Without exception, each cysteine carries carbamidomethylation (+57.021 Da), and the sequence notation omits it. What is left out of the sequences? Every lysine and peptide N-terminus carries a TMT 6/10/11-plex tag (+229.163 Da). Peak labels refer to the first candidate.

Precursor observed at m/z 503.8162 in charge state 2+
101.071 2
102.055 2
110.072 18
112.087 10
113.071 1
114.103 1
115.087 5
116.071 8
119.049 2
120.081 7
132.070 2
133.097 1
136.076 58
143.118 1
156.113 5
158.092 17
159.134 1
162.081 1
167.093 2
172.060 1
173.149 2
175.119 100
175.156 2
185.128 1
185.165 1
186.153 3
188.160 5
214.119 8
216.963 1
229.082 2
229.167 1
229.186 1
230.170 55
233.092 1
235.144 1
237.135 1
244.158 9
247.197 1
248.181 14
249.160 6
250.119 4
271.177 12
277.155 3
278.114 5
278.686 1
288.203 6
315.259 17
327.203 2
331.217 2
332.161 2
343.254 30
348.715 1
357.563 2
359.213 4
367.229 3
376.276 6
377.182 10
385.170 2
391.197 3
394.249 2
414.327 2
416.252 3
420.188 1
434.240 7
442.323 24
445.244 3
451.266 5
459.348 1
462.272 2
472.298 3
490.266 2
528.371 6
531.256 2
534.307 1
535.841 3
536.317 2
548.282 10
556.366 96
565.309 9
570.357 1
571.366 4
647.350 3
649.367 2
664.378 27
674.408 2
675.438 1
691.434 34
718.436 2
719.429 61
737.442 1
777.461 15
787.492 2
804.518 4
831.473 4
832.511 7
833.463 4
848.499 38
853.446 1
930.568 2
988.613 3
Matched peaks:
  175.12 y1
  288.20 y2
  451.27 y3
  565.31 y5
  664.38 y6
  343.25 b1
  442.32 b2
  556.37 b4
  719.43 b5
  832.51 b6
  158.09 y1-NH3
  271.18 y2-NH3
  434.24 y3-NH3
  548.28 y5-NH3
  647.35 y6-NH3
  315.26 a1
  414.33 a2
  528.37 a4
  691.43 a5
  804.52 a6
  214.12 int(VGG)
  249.16 int(YI-CO)
  277.16 int(YI)
  278.11 int(GGY)
  377.18 int(VGGY)
  391.20 int(GGYI)
  112.09 immonium R-NH3
  136.08 immonium Y
  230.17 tag ion
Best match: LVGGYIR (very likely, 95%)
Mods: only the fixed ones; Monoisotopic mass: 1005.6174 Da; Explained intensity: 72%; Cleavages seen: 5 of 6; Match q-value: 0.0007; Neutral mass: 1005.618 Da

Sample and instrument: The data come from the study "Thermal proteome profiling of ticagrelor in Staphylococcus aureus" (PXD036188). Biological source: Staphylococcus aureus. Two-dimensional thermal proteome profiling (temperature and ticagrelor concentration) was used to find proteins whose stability or abundance changes when Staphylococcus aureus lysate or live cells are exposed to the antiplatelet drug ticagrelor. This was part of a study of drug combinations in Gram-positive bacteria, where ticagrelor synergised with cationic antibiotics. Protein cleavage by trypsin. For these measurements the instrument was Q Exactive.